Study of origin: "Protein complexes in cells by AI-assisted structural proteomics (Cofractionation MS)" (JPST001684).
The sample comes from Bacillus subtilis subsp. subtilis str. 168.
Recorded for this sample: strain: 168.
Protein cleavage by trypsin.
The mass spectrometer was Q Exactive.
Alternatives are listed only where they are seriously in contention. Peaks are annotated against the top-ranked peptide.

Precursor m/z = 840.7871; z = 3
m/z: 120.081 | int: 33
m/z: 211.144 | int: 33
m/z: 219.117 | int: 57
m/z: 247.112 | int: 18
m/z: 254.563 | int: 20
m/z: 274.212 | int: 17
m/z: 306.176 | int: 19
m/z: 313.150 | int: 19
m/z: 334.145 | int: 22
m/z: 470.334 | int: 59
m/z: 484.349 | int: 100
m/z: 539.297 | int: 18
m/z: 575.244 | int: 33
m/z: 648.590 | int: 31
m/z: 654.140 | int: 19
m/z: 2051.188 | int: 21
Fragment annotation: y4 = 470.334 | b2 = 247.112 | b3 = 334.145 | a2 = 219.117 | internal-PTN = 313.150 | internal-PTNFD = 575.244 | imm(F) = 120.081
Possible sequences: {"M(+15.99)VSVIQNVPTNFDTDLFIPIIK": 0.60, "something else": 0.40}
Neutral mass: 2519.339 Da